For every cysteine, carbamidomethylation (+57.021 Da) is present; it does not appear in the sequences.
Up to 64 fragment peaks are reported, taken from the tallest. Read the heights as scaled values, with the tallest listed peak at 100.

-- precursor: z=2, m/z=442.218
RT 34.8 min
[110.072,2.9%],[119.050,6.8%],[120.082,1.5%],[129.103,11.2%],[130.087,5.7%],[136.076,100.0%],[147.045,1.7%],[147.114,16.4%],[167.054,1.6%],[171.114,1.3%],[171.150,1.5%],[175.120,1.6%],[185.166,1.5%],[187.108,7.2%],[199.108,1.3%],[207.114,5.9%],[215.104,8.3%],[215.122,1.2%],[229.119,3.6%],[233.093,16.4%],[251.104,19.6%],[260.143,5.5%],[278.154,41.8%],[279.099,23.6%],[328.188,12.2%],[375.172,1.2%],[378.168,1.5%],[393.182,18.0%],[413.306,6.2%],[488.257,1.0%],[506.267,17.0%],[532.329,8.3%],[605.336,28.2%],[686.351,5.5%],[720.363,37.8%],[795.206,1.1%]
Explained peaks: y1 at 147.11, y2 at 278.15, y3 at 393.18, y4 at 506.27, y5 at 605.34, y6 at 720.36, b2 at 279.10, b3 at 378.17, y1-H2O at 129.10, y1-NH3 at 130.09, y2-H2O at 260.14, y3-H2O at 375.17, y4-H2O at 488.26, a2 at 251.10, int. DV-CO at 187.11, int. DV at 215.10, int. LD at 229.12, int. DVL at 328.19, Imm-Y at 136.08
Peptide candidates: {"YDVLDMK": "99%"}
Formula: C39H62N8O13S; Share of listed intensity explained: 84%; From protein: Glutathione S-transferase Mu 5 (GSTM5, P46439); Location: 161-167; Precursor neutral mass: 882.421 Da; Order taken from the database: none

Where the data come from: Source species: Homo sapiens. Spectra were acquired by HCD fragmentation.